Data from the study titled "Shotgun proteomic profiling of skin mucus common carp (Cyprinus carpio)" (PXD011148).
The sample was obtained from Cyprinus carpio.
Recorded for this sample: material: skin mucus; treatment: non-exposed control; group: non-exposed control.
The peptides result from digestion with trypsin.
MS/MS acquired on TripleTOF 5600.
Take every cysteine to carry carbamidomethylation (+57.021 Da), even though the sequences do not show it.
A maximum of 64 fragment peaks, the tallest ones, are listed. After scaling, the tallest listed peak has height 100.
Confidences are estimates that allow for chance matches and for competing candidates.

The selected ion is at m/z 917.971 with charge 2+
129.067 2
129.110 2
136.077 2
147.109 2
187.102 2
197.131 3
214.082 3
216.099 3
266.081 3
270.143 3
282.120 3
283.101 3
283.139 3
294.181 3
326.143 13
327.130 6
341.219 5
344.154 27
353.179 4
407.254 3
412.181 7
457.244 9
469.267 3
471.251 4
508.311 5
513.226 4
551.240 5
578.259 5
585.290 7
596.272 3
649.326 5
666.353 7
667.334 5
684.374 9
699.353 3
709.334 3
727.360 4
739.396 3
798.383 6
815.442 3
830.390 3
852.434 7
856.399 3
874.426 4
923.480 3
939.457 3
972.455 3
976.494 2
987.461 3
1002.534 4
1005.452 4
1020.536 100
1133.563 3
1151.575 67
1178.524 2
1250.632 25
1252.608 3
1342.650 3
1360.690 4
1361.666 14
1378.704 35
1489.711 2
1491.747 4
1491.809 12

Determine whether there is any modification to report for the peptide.
No, there is none to report.

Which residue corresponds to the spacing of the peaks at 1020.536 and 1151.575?
Gap: 131.039 | Match: methionine (M) | Residue mass: 131.040

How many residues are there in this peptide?
It has 17 residues.

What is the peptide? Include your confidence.
NTQIQVMPAGGETTLFK - 0.99

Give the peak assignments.
294.181 y2, 508.311 y4, 852.434 y8, 923.480 y9, 1020.536 y10, 1151.575 y11, 1250.632 y12, 1378.704 y13, 1491.809 y14, 216.099 b2, 344.154 b3, 457.244 b4, 585.290 b5, 684.374 b6, 1002.534 y10-H2O, 1133.563 y11-H2O, 1360.690 y13-H2O, 1361.666 y13-NH3, 326.143 b3-H2O, 327.130 b3-NH3, 666.353 b6-H2O, 667.334 b6-NH3, 798.383 b7-NH3, 129.067 int. AG, 283.139 int. PAGG, 341.219 int. IQV, 412.181 int. PAGGE

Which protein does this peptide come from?
Macrophage-capping protein (A0A8C1XY59), residues 369 to 385 (other genes whose proteins hold it: 12).

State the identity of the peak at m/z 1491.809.
The signal at m/z 1491.809 corresponds to y14, namely the last 14 residues (IQVMPAGGETTLFK), charge 1+.